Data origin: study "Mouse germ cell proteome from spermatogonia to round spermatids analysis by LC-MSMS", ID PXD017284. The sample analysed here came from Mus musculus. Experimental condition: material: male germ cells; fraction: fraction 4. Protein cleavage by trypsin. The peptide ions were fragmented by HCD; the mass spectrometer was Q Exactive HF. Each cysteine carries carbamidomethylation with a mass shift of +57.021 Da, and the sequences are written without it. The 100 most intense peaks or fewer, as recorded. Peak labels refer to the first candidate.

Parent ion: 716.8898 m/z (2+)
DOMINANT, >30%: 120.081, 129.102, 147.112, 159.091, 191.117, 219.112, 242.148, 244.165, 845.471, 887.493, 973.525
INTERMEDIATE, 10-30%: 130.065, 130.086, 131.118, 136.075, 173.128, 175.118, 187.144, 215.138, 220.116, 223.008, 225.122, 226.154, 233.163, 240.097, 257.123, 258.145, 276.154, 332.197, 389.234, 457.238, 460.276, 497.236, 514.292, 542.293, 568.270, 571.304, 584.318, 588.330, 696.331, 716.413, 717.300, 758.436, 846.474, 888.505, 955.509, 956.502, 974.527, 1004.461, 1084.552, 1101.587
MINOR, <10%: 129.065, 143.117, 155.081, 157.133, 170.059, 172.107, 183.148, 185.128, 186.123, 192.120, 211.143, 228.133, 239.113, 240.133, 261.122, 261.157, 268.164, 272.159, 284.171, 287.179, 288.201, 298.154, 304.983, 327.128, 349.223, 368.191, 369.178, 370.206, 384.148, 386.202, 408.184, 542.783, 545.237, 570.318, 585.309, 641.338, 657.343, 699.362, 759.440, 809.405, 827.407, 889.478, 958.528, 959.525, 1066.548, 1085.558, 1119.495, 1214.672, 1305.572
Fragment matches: [(147.112, "y1 +K"), (276.154, "y2 +E"), (389.234, "y3 +L"), (460.276, "y4 +A"), (588.330, "y5 +Q"), (758.436, "y7 +GL"), (845.471, "y8 +S"), (1101.587, "y10 +QQ"), (1214.672, "y11 +L"), (219.112, "b2 +AF"), (332.197, "b3 +L"), (129.102, "y1-H2O"), (130.086, "y1-NH3"), (258.145, "y2-H2O"), (570.318, "y5-H2O"), (571.304, "y5-NH3"), (956.502, "y9-NH3"), (1084.552, "y10-NH3"), (542.293, "y10-H2O²⁺"), (542.783, "y10-NH3²⁺"), (191.117, "a2"), (157.133, "internal AL-CO"), (185.128, "internal AL"), (233.163, "internal FL-CO"), (242.148, "internal LQ"), (257.123, "internal QQ"), (261.157, "internal FL"), (370.206, "internal LQQ"), (386.202, "internal QSGL"), (457.238, "internal LQQS"), (120.081, "Imm-F"), (192.120, "a2 isotope"), (220.116, "b2 isotope"), (759.440, "y7 isotope"), (846.474, "y8 isotope"), (1085.558, "y10-NH3 isotope")]
Proposed peptides:
- AFLQQSGLQALEK: very strong, 99%
Modified residues: none; Calculated monoisotopic mass: 1431.7722 Da; Intensity explained: 56%; Backbone bonds with an ion: 9 of 12; From protein: Transmembrane and coiled-coil domain-containing protein 6 (Tmco6, Q8BQX5); Protein's organism: Mus musculus; Stretches of unproven order: A1-F2, G7-L8